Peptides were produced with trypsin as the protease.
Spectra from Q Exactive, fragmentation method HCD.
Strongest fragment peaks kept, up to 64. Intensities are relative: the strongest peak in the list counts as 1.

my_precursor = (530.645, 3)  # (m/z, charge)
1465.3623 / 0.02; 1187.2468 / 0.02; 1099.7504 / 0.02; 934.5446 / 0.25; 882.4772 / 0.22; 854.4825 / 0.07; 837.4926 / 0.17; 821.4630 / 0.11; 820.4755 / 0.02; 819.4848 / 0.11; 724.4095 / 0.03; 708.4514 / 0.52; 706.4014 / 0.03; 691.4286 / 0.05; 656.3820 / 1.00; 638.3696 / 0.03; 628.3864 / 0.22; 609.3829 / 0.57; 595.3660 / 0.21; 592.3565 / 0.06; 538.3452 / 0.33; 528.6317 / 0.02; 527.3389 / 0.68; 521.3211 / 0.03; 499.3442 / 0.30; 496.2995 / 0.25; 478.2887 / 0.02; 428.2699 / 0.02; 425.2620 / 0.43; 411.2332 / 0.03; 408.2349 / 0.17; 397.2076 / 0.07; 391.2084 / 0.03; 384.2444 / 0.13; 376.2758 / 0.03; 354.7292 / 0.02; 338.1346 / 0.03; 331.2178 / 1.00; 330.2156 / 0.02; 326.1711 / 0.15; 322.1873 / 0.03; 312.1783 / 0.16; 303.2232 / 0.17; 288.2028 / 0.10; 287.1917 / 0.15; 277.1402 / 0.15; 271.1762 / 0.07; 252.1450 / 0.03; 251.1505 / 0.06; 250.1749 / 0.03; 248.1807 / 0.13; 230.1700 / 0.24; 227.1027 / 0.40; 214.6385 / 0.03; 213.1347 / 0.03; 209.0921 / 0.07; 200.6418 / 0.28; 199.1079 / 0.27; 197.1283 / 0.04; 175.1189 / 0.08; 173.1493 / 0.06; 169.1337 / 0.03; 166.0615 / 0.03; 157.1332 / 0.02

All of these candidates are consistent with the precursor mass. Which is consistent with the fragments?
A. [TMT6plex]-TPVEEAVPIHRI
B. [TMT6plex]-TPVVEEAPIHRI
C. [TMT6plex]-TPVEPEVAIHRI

Option C: [TMT6plex]-TPVEPEVAIHRI. Count the b and y ions that match: 9 for A, 7 for B and 14 for C.

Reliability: near certain
Fragment matches:
- 288.2028: y2
- 425.2620: y3
- 213.1347: y3^2+
- 538.3452: y4
- 609.3829: y5
- 708.4514: y6
- 354.7292: y6^2+
- 837.4926: y7
- 934.5446: y8
- 331.2178: b1
- 428.2699: b2
- 527.3389: b3
- 656.3820: b4
- 882.4772: b6
- 271.1762: y2-NH3
- 408.2349: y3-NH3
- 521.3211: y4-NH3
- 592.3565: y5-NH3
- 691.4286: y6-NH3
- 819.4848: y7-H2O
- 638.3696: b4-H2O
- 303.2232: a1
- 499.3442: a3
- 628.3864: a4
- 854.4825: a6
- 169.1337: int. PV-CO
- 197.1283: int. PV
- 199.1079: int. EP-CO
- 209.0921: int. EP-H2O
- 227.1027: int. EP
- 251.1505: int. IH
- 322.1873: int. AIH
- 326.1711: int. PVE
- 397.2076: int. PEVA
- 478.2887: int. AIHR
- 230.1700: intact tag